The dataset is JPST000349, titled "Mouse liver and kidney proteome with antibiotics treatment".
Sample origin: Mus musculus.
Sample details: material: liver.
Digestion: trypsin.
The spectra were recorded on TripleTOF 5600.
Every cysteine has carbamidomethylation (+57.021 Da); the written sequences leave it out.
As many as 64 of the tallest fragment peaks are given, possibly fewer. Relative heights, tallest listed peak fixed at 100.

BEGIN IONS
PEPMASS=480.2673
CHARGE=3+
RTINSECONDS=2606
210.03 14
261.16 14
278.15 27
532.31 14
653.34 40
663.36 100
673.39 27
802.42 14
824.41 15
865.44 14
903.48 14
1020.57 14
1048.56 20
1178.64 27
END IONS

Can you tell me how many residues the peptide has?
A total of 11 residues.

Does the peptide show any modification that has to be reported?
None to report.

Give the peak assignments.
278.15 is y2, 653.34 is y5, 1178.64 is y9, 663.36 is y10 2+, 261.16 is b2, 673.39 is b5

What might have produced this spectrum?
IFRQQLEVFMK (confidence 99%)

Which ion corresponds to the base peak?
m/z 663.36 is identified as y10 2+, representing the last 10 residues (FRQQLEVFMK), charge 2+.

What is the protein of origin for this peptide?
Betaine--homocysteine S-methyltransferase 1 (Bhmt, O35490), residues 140 to 150 (not unique: other genes encoding it, 1).

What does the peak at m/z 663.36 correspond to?
mz=663.36; ion=y10 2+; description=the last 10 residues (FRQQLEVFMK), charge 2+